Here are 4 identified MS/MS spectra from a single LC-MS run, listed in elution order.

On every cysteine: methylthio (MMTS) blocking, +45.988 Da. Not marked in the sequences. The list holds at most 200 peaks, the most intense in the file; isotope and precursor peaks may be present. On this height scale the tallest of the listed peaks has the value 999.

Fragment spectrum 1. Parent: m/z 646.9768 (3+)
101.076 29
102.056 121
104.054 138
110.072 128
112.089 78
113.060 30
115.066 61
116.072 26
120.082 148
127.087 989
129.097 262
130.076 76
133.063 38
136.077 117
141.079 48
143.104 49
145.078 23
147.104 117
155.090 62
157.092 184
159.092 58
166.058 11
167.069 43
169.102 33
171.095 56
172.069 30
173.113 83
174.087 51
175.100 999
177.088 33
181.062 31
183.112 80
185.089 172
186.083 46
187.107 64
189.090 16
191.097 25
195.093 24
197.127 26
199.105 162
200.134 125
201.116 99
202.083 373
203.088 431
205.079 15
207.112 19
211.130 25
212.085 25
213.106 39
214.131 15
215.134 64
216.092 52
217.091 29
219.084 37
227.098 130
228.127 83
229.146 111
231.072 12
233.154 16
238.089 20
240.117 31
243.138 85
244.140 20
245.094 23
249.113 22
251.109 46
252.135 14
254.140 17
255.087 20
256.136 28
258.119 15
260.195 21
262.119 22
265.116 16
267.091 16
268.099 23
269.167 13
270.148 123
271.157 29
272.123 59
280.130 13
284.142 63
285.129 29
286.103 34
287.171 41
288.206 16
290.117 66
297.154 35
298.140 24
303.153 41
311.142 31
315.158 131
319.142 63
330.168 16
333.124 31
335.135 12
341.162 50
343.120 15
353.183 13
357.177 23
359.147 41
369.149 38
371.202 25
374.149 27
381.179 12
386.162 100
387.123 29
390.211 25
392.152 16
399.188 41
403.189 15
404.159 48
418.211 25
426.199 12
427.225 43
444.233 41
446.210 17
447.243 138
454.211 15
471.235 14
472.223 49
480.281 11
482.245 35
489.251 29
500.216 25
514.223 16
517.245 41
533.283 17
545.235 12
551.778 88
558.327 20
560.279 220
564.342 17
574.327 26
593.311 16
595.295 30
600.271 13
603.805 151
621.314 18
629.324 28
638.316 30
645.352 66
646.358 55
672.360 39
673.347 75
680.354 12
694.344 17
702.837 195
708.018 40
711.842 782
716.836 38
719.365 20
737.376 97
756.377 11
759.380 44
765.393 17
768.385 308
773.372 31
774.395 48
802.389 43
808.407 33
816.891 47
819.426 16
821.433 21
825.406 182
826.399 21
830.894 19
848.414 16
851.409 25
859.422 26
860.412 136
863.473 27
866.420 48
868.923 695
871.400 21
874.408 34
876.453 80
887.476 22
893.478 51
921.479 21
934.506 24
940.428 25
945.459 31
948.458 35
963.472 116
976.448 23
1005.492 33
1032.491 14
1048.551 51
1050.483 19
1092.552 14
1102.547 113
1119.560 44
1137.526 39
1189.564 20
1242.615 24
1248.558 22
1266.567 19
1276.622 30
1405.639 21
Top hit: AMSNIESSPEGFNMLRR
Chance of being right: 0.90
Could also be: none
Ions assigned: 102.056 imm E | 104.054 imm M | 120.082 imm F | 203.088 b2 | 262.119 a3 | 272.123 int. SSP | 290.117 b3 | 319.142 int. GFN | 330.168 int. IES | 333.124 int. MSN | 357.177 int. NIE | 404.159 b4 | 447.243 y7++ | 489.251 a5 | 500.216 b5-NH3 | 517.245 b5 | 545.235 int. PEGFN | 551.778 y9-NH3++ | 595.295 y10-NH3++ | 603.805 y10++ | 638.316 y11-H2O++ | 672.360 y5-NH3 | 702.837 y12-H2O++ | 711.842 y12++ | 759.380 y13-H2O++ | 768.385 y13++ | 816.891 y14-NH3++ | 819.426 y6-NH3 | 825.406 y14++ | 860.412 y15-NH3++ | 868.923 y15++ | 876.453 y7-NH3 | 893.478 y7 | 1005.492 y8-NH3 | 1102.547 y9-NH3 | 1119.560 y9 | 1189.564 y10-NH3 | 1276.622 y11-NH3 | 1405.639 y12-NH3

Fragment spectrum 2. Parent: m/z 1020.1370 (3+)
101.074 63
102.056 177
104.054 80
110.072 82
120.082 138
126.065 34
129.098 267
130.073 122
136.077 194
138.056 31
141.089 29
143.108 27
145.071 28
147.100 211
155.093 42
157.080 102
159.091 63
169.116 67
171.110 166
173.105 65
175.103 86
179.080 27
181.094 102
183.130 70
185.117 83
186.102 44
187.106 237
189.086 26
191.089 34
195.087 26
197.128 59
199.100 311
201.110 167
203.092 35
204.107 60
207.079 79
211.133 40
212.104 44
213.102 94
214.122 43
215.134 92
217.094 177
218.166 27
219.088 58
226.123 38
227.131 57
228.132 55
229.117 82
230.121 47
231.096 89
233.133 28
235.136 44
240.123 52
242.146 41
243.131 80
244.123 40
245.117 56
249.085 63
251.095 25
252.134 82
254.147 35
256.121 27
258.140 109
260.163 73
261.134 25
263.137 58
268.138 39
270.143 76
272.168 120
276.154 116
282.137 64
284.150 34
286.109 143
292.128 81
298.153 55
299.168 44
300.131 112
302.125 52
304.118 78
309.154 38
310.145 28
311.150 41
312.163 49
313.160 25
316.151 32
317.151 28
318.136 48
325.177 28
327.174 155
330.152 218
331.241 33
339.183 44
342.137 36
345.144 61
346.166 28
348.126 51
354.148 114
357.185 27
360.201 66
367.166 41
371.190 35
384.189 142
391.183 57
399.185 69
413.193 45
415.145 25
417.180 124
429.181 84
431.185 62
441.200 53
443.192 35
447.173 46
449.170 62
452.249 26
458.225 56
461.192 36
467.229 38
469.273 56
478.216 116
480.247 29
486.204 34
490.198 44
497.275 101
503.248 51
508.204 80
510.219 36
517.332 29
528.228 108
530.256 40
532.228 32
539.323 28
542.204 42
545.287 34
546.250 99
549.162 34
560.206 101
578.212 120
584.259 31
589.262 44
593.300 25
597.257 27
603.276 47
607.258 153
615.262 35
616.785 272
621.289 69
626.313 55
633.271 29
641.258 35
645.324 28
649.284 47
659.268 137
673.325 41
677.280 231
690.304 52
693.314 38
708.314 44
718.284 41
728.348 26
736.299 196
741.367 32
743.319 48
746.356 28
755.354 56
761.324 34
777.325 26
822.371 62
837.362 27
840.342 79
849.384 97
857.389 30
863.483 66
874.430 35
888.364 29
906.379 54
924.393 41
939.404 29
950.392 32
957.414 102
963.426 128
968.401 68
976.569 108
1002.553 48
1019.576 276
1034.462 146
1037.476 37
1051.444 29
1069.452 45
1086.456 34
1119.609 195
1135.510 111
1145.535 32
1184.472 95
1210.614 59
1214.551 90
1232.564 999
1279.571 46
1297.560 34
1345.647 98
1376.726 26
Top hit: MSETEVYQTDISSELLPTANIEESDEK
Chance of being right: 0.99
Could also be: none
Ions assigned: 102.056 imm E | 104.054 imm M | 136.077 imm Y | 231.096 y4-NH3++ | 252.134 int. PTA-H2O | 270.143 int. PTA | 276.154 y2 | 316.151 int. DIS | 348.126 b3 | 384.189 int. PTAN | 391.183 y3 | 447.173 int. SETE | 449.170 b4 | 458.225 int. QTDI | 461.192 y4-NH3 | 478.216 y4 | 497.275 int. PTANI | 508.204 int. YQTD | 560.206 b5-H2O | 578.212 b5 | 607.258 y5 | 616.785 y11++ | 626.313 int. PTANIE | 649.284 a6 | 659.268 b6-H2O | 673.325 y12++ | 677.280 b6 | 718.284 y6-H2O | 736.299 y6 | 840.342 b7 | 849.384 y7 | 950.392 b8-H2O | 963.426 y8 | 968.401 b8 | 1034.462 y9 | 1051.444 b9-H2O | 1069.452 b9 | 1135.510 y10 | 1184.472 b10 | 1214.551 y11-H2O | 1232.564 y11 | 1297.560 b11 | 1345.647 y12

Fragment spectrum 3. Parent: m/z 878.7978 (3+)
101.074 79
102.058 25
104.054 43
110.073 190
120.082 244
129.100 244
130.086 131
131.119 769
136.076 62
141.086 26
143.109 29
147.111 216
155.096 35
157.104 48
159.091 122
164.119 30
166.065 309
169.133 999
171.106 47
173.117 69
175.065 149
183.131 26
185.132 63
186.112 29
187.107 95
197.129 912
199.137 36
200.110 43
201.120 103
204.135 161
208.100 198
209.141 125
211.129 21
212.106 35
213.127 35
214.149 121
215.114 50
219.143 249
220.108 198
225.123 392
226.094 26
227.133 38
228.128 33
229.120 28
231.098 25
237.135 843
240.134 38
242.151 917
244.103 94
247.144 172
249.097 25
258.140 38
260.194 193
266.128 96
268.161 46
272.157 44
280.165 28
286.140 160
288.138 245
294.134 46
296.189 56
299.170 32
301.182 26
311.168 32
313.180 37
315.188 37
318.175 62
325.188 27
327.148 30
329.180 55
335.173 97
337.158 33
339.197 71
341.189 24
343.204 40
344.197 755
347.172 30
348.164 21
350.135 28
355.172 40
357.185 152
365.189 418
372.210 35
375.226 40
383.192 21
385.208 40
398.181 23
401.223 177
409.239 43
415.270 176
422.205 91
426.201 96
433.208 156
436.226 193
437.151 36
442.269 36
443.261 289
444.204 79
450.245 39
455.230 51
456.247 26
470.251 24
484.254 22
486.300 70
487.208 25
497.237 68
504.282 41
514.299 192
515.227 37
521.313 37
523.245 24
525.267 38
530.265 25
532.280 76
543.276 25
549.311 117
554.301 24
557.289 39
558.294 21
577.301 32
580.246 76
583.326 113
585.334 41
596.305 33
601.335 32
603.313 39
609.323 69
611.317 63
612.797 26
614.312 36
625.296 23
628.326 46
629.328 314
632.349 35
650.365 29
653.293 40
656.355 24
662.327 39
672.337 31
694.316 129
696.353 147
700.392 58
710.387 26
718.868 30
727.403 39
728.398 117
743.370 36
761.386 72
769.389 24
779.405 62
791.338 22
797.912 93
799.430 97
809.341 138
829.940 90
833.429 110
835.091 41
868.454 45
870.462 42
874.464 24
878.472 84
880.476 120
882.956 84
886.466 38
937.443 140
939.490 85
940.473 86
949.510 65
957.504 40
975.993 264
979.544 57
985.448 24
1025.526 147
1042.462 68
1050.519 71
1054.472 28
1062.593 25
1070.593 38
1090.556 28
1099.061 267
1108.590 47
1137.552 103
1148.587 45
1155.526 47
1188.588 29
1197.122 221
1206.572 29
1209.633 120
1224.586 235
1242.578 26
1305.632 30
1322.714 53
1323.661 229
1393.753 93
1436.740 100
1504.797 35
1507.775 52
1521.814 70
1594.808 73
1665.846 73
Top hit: IQPVFVADVASAIVSSLKDNGTSMGK
Chance of being right: 0.99
Could also be: none
Ions assigned: 104.054 imm M | 120.082 imm F | 129.100 y1-H2O | 130.086 y1-NH3 | 147.111 y1 | 187.107 y2-NH3 | 204.135 y2 | 225.123 b2-NH3 | 242.151 b2 | 286.140 int. VAD | 325.188 int. QPV | 329.180 int. VASA | 335.173 y3 | 339.197 b3 | 344.197 int. PVF | 385.208 int. VADV | 422.205 y4 | 433.208 int. FVAD | 443.261 int. PVFV | 514.299 int. PVFVA | 585.334 b5 | 612.797 y12++ | 629.328 int. PVFVAD | 662.327 y13++ | 694.316 y7 | 718.868 y14++ | 791.338 y8-H2O | 797.912 y16++ | 809.341 y8 | 833.429 y17++ | 870.462 b8 | 882.956 y18++ | 937.443 y9 | 940.473 y19++ | 975.993 y20++ | 1025.526 y21++ | 1050.519 y10 | 1090.556 y22-NH3++ | 1099.061 y22++ | 1137.552 y11 | 1148.587 y23++ | 1197.122 y24++ | 1206.572 y12-H2O | 1224.586 y12 | 1305.632 y13-H2O | 1323.661 y13 | 1393.753 b14-NH3 | 1436.740 y14 | 1507.775 y15 | 1594.808 y16 | 1665.846 y17
Likely also present: VHQALTEVAISSFDIK, 2+, precursor 879.47. Ions: 237.135 b2 | 260.194 y2 | 365.189 b3 | 375.226 y3 | 549.311 b5 | 609.323 y5 | 650.365 b6 | 696.353 y6 | 779.405 b7 | 878.472 b8 | 880.476 y8 | 949.510 b9 | 979.544 y9 | 1062.593 b10 | 1108.590 y10 | 1209.633 y11 | 1322.714 y12 | 1521.814 y14

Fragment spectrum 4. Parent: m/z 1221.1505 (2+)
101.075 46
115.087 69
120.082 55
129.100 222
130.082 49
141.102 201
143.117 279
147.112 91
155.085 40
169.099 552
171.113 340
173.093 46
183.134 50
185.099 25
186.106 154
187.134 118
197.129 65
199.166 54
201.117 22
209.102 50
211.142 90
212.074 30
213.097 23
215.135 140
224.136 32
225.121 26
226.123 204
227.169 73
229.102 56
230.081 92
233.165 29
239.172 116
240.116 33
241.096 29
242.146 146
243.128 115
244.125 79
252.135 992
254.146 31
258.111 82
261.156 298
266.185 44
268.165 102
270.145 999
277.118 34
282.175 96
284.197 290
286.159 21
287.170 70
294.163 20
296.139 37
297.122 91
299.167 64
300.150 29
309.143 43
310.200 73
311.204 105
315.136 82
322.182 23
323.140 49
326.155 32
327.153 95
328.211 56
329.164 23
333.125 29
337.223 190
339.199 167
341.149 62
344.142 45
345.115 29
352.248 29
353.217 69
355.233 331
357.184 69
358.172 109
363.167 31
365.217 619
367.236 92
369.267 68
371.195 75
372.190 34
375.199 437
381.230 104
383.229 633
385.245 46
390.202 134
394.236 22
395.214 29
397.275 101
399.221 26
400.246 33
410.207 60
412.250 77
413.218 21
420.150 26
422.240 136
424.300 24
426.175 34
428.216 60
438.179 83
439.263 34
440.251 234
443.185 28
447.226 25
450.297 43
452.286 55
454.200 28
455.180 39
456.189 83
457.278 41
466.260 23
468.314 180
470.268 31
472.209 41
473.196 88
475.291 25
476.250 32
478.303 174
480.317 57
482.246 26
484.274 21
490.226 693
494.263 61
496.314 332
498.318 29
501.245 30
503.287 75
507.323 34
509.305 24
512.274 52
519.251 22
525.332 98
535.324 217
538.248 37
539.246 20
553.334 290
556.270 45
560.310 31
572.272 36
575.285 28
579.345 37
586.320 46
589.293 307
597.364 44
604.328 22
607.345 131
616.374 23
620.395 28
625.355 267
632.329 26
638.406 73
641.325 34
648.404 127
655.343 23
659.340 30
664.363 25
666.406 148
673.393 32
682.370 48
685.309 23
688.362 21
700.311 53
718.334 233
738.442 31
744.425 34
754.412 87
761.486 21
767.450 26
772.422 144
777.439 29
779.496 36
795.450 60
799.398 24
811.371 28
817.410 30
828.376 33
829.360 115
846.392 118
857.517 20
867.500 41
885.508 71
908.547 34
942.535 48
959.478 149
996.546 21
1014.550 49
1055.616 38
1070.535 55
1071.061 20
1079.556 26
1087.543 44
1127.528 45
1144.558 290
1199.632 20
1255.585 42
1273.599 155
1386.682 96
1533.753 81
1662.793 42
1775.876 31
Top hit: GIIPATILEFLEGQLQEVDNNK
Chance of being right: 0.99
Could also be: none
Ions assigned: 120.082 imm F | 143.117 a2 | 147.112 y1 | 171.113 b2 | 244.125 y2-NH3 | 252.135 int. PAT-H2O | 261.156 y2 | 266.185 b3-H2O | 270.145 int. PAT | 284.197 b3 | 344.142 int. EVD | 358.172 y3-NH3 | 371.195 int. LQE | 372.190 int. LEF-H2O | 375.199 y3 | 383.229 int. IPAT | 390.202 int. LEF | 428.216 int. LEGQ | 443.185 int. VDNN | 447.226 int. FLEG | 452.286 b5 | 473.196 y4-NH3 | 490.226 y4 | 496.314 int. PATIL | 503.287 int. ILEF | 535.324 b6-H2O | 553.334 b6 | 572.272 y5-NH3 | 589.293 y5 | 625.355 int. PATILE | 648.404 b7-H2O | 718.334 y6 | 761.486 b8-H2O | 779.496 b8 | 828.376 y7-H2O | 829.360 y7-NH3 | 846.392 y7 | 908.547 b9 | 959.478 y8 | 1055.616 b10 | 1079.556 y19++ | 1087.543 y9 | 1127.528 y10-NH3 | 1144.558 y10 | 1255.585 y11-H2O | 1273.599 y11 | 1386.682 y12 | 1533.753 y13 | 1662.793 y14 | 1775.876 y15

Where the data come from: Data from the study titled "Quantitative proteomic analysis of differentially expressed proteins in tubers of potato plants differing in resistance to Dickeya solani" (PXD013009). Sample from Solanum tuberosum. The study compares tuber proteomes of potato cultivars and diploid Solanum hybrid clones that are highly resistant or susceptible to the soft-rot bacterium Dickeya solani. Tubers were wounded and inoculated with bacteria, mock-inoculated with water, or left intact, and sampled 8 hours later for label-free proteomics. Experimental condition: material: tuber tissue. The peptides result from digestion with trypsin. Instrument of acquisition: Q Exactive.